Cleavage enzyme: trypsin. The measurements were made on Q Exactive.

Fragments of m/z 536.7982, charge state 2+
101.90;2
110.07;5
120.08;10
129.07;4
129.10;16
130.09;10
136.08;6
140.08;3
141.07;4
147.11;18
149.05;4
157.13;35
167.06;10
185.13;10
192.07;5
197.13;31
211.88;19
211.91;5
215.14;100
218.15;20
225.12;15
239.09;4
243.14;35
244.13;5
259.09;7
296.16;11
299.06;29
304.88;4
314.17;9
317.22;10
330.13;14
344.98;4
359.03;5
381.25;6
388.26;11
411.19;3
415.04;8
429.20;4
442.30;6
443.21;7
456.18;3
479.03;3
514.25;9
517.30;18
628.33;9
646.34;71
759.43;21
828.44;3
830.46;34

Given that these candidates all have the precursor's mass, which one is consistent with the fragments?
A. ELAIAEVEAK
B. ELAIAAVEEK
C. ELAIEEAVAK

C
Matched b and y ions stand at 7 for A, 6 for B and 10 for C.

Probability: 99%
Ion assignments: y1-H2O at 129.10; y1-NH3 at 130.09; y1 at 147.11; internal LA-CO at 157.13; internal LA at 185.13; a2 at 215.14; y2 at 218.15; b2-H2O at 225.12; b2 at 243.14; internal EE at 259.09; b3-H2O at 296.16; b3 at 314.17; y3 at 317.22; internal EEA at 330.13; y4 at 388.26; internal EEAV at 429.20; internal AIEE at 443.21; y5 at 517.30; y6-H2O at 628.33; y6 at 646.34; y7 at 759.43; y8 at 830.46